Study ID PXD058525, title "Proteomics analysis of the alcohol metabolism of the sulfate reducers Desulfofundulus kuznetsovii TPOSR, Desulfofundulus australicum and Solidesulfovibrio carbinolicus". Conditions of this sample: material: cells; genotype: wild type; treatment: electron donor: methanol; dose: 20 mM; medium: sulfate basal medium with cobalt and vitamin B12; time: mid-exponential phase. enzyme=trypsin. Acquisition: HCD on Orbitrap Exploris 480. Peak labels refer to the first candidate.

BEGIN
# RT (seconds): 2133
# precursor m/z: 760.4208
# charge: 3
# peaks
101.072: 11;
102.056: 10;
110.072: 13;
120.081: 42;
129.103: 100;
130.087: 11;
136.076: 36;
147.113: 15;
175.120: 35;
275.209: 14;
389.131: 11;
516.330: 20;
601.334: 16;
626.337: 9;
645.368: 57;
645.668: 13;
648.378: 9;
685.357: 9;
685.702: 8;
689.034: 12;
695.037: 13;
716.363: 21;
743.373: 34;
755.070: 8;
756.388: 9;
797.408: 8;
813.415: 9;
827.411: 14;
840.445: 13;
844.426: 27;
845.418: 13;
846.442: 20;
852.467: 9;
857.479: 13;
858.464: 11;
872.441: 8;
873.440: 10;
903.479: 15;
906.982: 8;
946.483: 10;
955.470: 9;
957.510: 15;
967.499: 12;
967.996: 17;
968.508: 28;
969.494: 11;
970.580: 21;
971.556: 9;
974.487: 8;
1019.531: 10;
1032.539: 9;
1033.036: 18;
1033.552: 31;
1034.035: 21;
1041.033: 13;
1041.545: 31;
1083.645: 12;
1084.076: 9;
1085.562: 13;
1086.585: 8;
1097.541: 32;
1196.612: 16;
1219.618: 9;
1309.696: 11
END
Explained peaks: y1 175.120, y5 626.337, y7 840.445, y8 968.508, y9 1097.541, y10 1196.612, y11 1309.696, y19++ 1019.531, b9 857.479, b10 970.580, b11 1083.645, Q immonium 101.072, E immonium 102.056, H immonium 110.072
Matches:
#1 KIADAGTTVLLVEQDVNHSLR: highly likely, 90%
Precursor mass error: +5.5 ppm | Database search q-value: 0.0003 | Precursor neutral mass: 2278.241 Da | Order taken from the database: K1-I2, A3-V9, D15-V16, N17-L20